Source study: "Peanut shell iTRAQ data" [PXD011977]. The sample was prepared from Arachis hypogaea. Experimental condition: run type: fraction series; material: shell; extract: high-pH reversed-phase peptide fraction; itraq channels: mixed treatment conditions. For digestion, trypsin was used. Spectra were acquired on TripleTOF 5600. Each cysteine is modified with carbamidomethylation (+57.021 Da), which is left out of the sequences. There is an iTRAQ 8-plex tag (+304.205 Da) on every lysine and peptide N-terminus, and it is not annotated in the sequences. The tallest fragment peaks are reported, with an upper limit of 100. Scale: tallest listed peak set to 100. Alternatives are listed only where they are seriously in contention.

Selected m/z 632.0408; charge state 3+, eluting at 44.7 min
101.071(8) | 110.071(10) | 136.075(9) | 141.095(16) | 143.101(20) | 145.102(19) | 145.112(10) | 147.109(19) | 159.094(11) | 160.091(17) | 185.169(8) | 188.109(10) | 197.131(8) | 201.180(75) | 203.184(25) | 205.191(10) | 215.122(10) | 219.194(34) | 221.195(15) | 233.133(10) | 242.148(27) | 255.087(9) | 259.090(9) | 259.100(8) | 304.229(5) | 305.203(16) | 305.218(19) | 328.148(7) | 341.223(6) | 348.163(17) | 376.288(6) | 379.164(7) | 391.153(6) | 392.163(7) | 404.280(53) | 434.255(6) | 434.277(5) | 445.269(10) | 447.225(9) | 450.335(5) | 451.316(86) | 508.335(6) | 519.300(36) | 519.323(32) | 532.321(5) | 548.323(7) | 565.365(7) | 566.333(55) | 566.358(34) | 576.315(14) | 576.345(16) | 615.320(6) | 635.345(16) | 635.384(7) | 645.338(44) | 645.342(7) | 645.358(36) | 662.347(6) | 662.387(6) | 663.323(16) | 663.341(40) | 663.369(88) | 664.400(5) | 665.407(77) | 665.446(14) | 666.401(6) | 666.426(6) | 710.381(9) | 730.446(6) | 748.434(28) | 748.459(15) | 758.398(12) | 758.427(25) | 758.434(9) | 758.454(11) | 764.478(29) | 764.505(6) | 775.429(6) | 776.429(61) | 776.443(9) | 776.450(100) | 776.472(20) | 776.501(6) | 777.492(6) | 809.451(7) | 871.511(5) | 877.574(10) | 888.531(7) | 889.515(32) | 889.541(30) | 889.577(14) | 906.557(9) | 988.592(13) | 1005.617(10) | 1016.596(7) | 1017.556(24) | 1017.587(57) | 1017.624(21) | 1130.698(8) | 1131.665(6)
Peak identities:
451.32: y1 +K
665.41: y3 +VD
764.48: y4 +V
877.57: y5 +L
1005.62: y6 +Q
404.28: b1 +V
519.30: b2 +D
663.37: b4 +GS
776.44: b5 +L
889.54: b6 +L
1017.59: b7 +Q
988.59: y6-NH3
645.36: b4-H2O
758.43: b5-H2O
871.51: b6-H2O
376.29: a1
101.07: Imm-Q
Plausible peptides:
* VDGSLLQLVVDK: 0.99
Modifications: only the fixed ones
Molecular formula: C71[13C]14H148N20[15N]2O25
Error: -20.6 ppm
Share of listed intensity explained: 30%
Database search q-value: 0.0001
Observed mass: 1893.101 Da
Order taken from the database: G3-S4, V10-D11